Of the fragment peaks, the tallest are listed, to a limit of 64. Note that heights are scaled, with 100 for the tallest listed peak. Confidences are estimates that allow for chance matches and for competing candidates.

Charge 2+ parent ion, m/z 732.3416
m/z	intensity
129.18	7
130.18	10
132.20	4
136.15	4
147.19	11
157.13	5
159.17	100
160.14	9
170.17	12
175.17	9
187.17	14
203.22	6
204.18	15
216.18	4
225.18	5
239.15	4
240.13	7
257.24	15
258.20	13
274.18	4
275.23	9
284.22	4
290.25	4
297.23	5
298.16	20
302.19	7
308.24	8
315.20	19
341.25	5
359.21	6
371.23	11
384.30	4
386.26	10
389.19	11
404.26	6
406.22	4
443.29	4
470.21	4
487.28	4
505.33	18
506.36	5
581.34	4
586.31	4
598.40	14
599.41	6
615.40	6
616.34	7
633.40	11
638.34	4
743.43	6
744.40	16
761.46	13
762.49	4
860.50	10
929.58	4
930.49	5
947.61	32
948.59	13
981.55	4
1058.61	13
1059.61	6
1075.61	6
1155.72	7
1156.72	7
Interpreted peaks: y1 +K (147.19), y2 +Q (275.23), y3 +E (404.26), y4 +T (505.33), y5 +Q (633.40), y6 +Q (761.46), y7 +V (860.50), y8 +S (947.61), y9 +Q (1075.61), b2 +SD (203.22), b3 +W (389.19), y1-H2O (129.18), y1-NH3 (130.18), y2-H2O (257.24), y3-H2O (386.26), y4-H2O (487.28), y5-H2O (615.40), y5-NH3 (616.34), y6-H2O (743.43), y6-NH3 (744.40), y8-H2O (929.58), y8-NH3 (930.49), y9-NH3 (1058.61), b3-H2O (371.23), b5-H2O (586.31), a2 (175.17), immonium W (159.17), y4 13C (506.36), y6 13C (762.49), y8 13C (948.59), y9-NH3 13C (1059.61)
Match: SDWQSVQQTEQK, 99%
Modified residues: none | Monoisotopic mass: 1462.6688 Da | Matched intensity: 62% | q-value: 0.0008

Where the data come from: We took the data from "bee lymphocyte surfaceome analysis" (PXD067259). The sample was obtained from Apis mellifera. Sample details: material: hemocytes; extract: cell-surface tryptic shaving peptides. The protease here was trypsin. MS instrument: Orbitrap Exploris 240 | fragmentation: HCD. Fragment tolerance: 0.5 m/z.